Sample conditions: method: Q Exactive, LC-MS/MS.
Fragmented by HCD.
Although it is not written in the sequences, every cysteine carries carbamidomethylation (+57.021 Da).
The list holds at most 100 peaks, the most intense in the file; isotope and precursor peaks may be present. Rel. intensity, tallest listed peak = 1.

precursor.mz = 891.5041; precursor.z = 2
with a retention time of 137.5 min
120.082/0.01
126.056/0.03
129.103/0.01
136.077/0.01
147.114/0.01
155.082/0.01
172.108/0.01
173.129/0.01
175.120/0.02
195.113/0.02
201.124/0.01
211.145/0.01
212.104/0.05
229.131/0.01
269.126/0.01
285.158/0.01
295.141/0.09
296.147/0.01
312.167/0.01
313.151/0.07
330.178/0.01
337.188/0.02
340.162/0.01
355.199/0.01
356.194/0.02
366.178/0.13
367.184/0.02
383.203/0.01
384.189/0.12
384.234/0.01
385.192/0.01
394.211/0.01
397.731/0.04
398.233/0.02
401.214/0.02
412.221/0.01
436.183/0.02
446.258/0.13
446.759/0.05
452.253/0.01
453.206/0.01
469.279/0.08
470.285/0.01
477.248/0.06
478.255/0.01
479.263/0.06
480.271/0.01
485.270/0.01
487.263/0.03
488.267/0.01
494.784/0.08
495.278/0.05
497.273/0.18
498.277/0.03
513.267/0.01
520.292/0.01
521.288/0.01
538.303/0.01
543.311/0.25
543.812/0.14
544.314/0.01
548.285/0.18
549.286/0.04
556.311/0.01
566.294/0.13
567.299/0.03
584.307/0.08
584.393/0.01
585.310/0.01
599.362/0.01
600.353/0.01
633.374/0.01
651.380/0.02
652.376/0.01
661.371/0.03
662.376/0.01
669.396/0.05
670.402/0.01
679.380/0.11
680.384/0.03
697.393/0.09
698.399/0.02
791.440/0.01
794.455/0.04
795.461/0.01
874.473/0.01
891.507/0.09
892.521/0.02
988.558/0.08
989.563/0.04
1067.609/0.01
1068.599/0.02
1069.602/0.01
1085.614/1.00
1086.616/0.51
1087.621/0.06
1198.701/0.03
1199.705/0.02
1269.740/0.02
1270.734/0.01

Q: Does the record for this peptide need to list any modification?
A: Modifications to report: none.

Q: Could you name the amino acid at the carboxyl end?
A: Arginine (R)

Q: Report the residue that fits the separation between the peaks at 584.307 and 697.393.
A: A residue mass of 113.084, that of leucine or isoleucine (L/I), matches the observed gap of 113.086.

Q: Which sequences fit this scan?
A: SLPGGTAIPPPPPLPGSAR
Reliability: 0.99

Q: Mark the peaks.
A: internal-PG = 155.082; a2 = 173.129; y1 = 175.120; internal-PP = 195.113; b2 = 201.124; internal-LP = 211.145; internal-PGG = 212.104; y2-NH3 = 229.131; internal-PGGT = 313.151; b4-H2O = 337.188; b4 = 355.199; internal-PGGTA = 384.189; internal-PGGTA 13C = 385.192; b5-H2O = 394.211; b5 = 412.221; y9^2 = 446.258; y9^2 13C = 446.759; internal-PLPGS = 452.253; y5 = 487.263; y5 13C = 488.267; y10^2 = 494.784; internal-PGGTAI = 497.273; internal-PGGTAI 13C = 498.277; b6 = 513.267; y11^2 = 543.311; y11^2 13C = 543.812; y11^2 13C2 = 544.314; a7 = 556.311; b7-H2O = 566.294; b7-H2O 13C = 567.299; b7 = 584.307; b7 13C = 585.310; internal-PPPPPL = 599.362; y6 = 600.353; a8 = 669.396; a8 13C = 670.402; b8-H2O = 679.380; b8-H2O 13C = 680.384; b8 = 697.393; b8 13C = 698.399; y17^2 = 791.440; y9-NH3 = 874.473; precursor^2 = 891.507; b11 = 988.558; b11 13C = 989.563; y11-NH3 = 1068.599; y11-NH3 13C = 1069.602; b12 = 1085.614; b12 13C = 1086.616; b12 13C2 = 1087.621; y12 = 1198.701; y12 13C = 1199.705; y13 = 1269.740; y13 13C = 1270.734

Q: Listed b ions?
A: b2, b4, b5, b6, b7, b8, b11 and b12.